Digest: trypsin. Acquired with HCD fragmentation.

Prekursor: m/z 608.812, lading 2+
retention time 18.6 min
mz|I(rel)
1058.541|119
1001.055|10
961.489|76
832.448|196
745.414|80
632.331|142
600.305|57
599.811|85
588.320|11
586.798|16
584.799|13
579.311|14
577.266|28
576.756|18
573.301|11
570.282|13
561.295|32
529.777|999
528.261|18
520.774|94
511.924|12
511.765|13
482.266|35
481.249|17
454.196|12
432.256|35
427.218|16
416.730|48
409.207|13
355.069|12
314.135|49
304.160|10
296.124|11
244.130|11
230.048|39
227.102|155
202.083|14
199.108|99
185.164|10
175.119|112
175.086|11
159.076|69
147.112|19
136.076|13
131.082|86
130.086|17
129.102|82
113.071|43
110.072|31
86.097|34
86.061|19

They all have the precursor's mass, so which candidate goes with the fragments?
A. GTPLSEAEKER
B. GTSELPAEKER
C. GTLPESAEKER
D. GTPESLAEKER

Answer: D (GTPESLAEKER). How many b and y ions does each candidate match? 10 for A, 8 for B, 8 for C and 13 for D.

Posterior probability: 0.99
What each peak is:
imm. L/I: 86.097
a2: 131.082
b2: 159.076
y1: 175.119
int(TP): 199.108
int(PE): 227.102
int(PES-H2O): 296.124
y2: 304.160
int(PES): 314.135
y7 2+: 416.730
int(PESL): 427.218
y3: 432.256
b5-H2O: 454.196
y8 2+: 481.249
y9-H2O 2+: 520.774
y9 2+: 529.777
y4: 561.295
parent-H2O 2+: 599.811
parent-NH3 2+: 600.305
y5: 632.331
y6: 745.414
y7: 832.448
y8: 961.489
y9: 1058.541